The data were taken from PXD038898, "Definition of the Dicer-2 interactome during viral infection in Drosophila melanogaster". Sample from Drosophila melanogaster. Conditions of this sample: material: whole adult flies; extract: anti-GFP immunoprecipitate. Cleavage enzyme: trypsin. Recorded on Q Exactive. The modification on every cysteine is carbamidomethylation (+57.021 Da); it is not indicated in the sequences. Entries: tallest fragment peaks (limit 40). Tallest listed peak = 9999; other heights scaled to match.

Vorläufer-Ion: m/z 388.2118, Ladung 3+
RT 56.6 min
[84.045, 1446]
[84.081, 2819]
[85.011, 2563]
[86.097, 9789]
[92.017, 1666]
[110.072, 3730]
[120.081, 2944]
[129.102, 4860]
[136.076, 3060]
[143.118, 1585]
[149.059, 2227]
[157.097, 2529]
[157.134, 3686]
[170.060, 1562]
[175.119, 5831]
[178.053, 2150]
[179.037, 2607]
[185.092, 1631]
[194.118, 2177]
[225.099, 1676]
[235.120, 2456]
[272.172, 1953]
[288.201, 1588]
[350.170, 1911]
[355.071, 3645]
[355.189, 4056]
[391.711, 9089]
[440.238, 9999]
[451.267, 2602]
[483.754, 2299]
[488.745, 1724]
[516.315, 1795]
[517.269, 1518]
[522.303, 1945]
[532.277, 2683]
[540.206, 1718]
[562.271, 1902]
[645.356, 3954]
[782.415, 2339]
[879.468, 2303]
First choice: VPSPHEELVR (very high, 99%)
Backbone bonds with an ion: 7 of 9; Species: Drosophila melanogaster; Observed mass: 1161.614 Da
Fragment annotation: 440.238 [y(7)++], 86.097 [imm L/I], 391.711 [y(6)++], 175.119 [y(1)+], 355.189 [y(9)+++], 645.356 [y(5)+], 110.072 [imm H], 532.277 [y(9)++], 157.097 [internal-PS-CO], 235.120 [internal-PH], 782.415 [y(6)+], 879.468 [y(7)+], 483.754 [y(8)++], 516.315 [y(4)+], 185.092 [internal-PS], 84.045 [imm E-H2O]